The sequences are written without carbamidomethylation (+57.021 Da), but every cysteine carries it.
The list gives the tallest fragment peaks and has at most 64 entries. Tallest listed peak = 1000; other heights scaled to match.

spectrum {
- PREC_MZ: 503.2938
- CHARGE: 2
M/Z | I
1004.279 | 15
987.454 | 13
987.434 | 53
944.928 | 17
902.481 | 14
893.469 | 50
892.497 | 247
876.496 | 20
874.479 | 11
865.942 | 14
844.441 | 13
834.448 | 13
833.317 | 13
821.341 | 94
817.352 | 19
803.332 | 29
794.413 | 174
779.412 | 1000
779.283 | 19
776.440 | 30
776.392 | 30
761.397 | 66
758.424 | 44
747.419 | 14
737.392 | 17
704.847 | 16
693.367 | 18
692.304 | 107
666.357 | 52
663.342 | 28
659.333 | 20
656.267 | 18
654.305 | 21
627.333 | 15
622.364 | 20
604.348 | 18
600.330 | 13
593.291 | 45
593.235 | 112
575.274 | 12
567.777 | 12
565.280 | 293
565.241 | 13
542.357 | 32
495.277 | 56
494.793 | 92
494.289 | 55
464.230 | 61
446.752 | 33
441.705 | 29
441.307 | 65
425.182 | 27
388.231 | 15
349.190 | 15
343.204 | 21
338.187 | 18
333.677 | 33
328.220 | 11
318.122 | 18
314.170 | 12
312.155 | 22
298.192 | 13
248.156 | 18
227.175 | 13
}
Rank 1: LLK(+86.04)TSETK (prob. 90%)
Modified residues: hydroxyisobutyrylation on K3 | Molecular formula: C44H80N10O16 | Calculated monoisotopic mass: 1004.5754 Da | Error: -2.3 ppm | Share of listed intensity explained: 55%
Interpreted peaks: 227.175: b2, 248.156: y2, 328.220: int. LK(+86.04), 441.307: b3, 446.752: y7 2+, 464.230: y4, 494.289: precursor-H2O 2+, 542.357: b4, 565.280: y5, 758.424: b6, 761.397: y6-H2O, 779.412: y6, 874.479: y7-H2O, 892.497: y7

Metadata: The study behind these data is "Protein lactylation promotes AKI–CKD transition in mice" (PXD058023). Species sampled: Mus musculus. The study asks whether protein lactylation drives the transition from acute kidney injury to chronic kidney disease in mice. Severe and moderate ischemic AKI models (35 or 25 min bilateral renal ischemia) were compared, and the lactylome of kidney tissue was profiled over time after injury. Kidney tissue ground in liquid nitrogen and lysed in 8 M urea with deacetylase inhibitors (NAM, TSA). Proteins reduced with DTT, alkylated with iodoacetamide and digested with trypsin. Lactyl-lysine peptides enriched, analysed by LC-MS/MS on a timsTOF Pro. Experimental condition: material: kidney. The digestion used trypsin. Instrument used: timsTOF Pro. Charge deconvolution was applied to those fragments whose charge was readable.